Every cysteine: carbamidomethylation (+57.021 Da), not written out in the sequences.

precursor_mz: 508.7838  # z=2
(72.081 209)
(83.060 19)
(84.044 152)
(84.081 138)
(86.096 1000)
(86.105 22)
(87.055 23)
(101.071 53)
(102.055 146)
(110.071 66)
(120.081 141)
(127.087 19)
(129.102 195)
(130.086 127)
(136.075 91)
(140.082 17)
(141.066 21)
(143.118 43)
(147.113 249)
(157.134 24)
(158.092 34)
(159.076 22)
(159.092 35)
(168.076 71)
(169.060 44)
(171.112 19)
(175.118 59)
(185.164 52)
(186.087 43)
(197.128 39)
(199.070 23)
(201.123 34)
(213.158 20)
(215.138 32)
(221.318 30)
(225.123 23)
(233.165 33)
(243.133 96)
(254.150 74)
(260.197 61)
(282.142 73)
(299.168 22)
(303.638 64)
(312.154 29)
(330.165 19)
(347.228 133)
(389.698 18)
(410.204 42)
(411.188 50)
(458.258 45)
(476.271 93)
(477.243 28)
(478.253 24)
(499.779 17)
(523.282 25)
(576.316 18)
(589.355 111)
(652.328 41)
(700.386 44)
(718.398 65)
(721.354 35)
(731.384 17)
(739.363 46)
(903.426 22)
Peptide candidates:
1) QGLEIESLK | near certain, 99%
PTMs: none
Theoretical neutral mass: 1015.5550 Da
Precursor mass error: -1.9 ppm
Matched intensity: 73%
Bond coverage: 7 of 8
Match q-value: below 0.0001
Protein's organism: Homo sapiens
Fragment ions: 86.096: immonium L/I, 147.113: y1, 129.102: y1-H2O, 84.044: immonium E-H2O, 102.055: immonium E, 84.081: immonium K-NH3, 347.228: y3, 130.086: y1-NH3, 589.355: y5, 243.133: internal-LE, 476.271: y4, 282.142: b3-NH3, 168.076: b2-H2O, 718.398: y6, 260.197: y2, 101.071: a1, 411.188: b4-NH3, 739.363: b7-H2O, 458.258: y4-H2O, 169.060: b2-NH3, 700.386: y6-H2O, 143.118: internal-GL-CO, 186.087: b2, 410.204: b4-H2O, 652.328: b6-H2O, 158.092: a2, 201.123: internal-SL, 215.138: internal-LE-CO, 312.154: internal-IES-H2O, 523.282: b5-H2O, 225.123: internal-LE-H2O, 299.168: b3, 171.112: internal-GL, 330.165: internal-IES, 499.779: prec-H2O++

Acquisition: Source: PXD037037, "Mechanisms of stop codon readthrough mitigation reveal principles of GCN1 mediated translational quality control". The study's record names Caenorhabditis elegans and Homo sapiens. The peptides come from proteins digested with trypsin. The fragmentation method was HCD, and the measurements were made on Q Exactive HF.